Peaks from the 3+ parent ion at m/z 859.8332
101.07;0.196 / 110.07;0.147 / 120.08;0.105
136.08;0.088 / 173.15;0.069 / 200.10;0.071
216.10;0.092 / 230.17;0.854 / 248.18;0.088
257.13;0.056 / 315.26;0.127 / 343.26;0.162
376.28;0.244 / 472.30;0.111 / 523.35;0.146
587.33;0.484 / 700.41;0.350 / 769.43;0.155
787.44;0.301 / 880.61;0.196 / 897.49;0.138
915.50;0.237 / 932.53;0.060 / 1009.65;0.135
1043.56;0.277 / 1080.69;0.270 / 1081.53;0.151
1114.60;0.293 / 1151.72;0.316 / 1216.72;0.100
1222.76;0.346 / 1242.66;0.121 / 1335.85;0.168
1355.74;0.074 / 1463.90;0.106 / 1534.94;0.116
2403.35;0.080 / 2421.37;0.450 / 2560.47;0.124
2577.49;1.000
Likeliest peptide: (tmt)-IEDLSQQAQLAAAEK(tmt)FK(tmt)
Match confidence: secure
Formula: C107[13C]12H196N25[15N]3O34 | Calculated monoisotopic mass: 2576.4782 Da | Precursor error: -0.2 ppm | Share of listed intensity explained: 84%
Matched peaks: y1 = 376.28, y2 = 523.35, y3 = 880.61, y4 = 1009.65, y5 = 1080.69, y6 = 1151.72, y7 = 1222.76, y8 = 1335.85, y9 = 1463.90, y10 = 1534.94, b1 = 343.26, b2 = 472.30, b3 = 587.33, b4 = 700.41, b5 = 787.44, b6 = 915.50, b7 = 1043.56, b8 = 1114.60, b9 = 1242.66, b10 = 1355.74, b5-18 = 769.43, b6-18 = 897.49, a1 = 315.26, p = 2577.49, QA internal = 200.10, SQ internal = 216.10, QQ internal = 257.13, Q immonium = 101.07, F immonium = 120.08, cleaved tag = 230.17

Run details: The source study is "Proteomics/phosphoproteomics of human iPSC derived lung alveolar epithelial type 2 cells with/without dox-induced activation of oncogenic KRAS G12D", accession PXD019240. The sample was obtained from Homo sapiens. Sample conditions: strain: iPSC line with NKX2-1 GFP and SFTPC tdTomato reporters; material: iPSC-derived alveolar epithelial type 2 cells; genotype: doxycycline-inducible KRAS G12D in AAVS1; extract: whole proteome; tmt mix: doxycycline vs vehicle. The protease here was trypsin. MS instrument: Q Exactive HF-X. The software merged each recognised isotope cluster into one peak at charge 1.